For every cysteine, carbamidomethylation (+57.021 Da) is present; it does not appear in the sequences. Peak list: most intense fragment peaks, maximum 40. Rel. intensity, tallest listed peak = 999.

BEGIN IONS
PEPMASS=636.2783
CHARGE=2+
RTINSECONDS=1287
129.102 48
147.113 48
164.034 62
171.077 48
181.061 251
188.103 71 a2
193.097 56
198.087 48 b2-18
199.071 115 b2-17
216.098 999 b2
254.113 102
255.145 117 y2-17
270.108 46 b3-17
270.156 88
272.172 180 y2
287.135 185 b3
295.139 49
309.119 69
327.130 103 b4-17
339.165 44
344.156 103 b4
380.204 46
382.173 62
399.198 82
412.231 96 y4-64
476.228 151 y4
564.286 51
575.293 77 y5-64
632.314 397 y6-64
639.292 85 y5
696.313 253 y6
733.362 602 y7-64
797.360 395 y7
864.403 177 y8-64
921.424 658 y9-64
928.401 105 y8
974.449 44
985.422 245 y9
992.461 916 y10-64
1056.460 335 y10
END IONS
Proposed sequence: SQAGMTGYGM[+15.9949]PR (99%)
PTMs: oxidation on M10
Theoretical neutral mass: 1270.5434 Da
Error: -1.1 ppm
Share of listed intensity explained: 85%
Bonds covered: 8 of 11
Precursor neutral mass: 1270.542 Da
Order not fixed by the main ion series: S1-Q2, G9-M10, P11-R12

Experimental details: The sample was taken from Homo sapiens. Conditions of this sample: clinical group: histologically normal; time: adult; material: CD4+ T cells; extract: basic reversed-phase peptide fractionation; method: basic reversed-phase fractionation, LTQ Orbitrap Elite; fraction: 16. The peptide ions were fragmented by HCD.